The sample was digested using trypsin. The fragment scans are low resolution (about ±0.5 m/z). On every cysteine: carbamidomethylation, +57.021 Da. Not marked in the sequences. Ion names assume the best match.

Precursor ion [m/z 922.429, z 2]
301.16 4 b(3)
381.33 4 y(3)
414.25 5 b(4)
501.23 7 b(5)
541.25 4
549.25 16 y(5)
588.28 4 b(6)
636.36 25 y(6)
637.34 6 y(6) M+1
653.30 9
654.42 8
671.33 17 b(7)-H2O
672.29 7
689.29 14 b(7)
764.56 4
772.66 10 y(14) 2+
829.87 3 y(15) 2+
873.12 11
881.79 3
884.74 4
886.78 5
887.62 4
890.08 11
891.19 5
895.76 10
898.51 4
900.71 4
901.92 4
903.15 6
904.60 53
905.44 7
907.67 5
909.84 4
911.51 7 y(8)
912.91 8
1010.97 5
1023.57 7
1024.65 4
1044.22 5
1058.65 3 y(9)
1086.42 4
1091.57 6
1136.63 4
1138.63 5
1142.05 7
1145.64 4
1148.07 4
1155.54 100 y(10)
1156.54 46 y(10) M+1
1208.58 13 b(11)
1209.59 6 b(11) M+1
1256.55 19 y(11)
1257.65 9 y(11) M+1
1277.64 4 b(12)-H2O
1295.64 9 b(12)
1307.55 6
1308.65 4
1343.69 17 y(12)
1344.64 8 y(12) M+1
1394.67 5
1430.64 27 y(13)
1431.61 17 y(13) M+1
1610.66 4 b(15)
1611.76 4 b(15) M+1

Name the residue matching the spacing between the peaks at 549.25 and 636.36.
The residue mass of serine (S) is 87.03, which matches the gap of 87.11.

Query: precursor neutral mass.
First m/z − 1.00728, then × 2: 1842.843 Da.

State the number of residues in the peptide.
Residues: 17.

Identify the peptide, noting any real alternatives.
NADISSTPM(+15.99)FQSPAFSK
Est. probability: 99%

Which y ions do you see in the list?
y3, y5, y6, y8, y9, y10, y11, y12, y13, y14 and y15.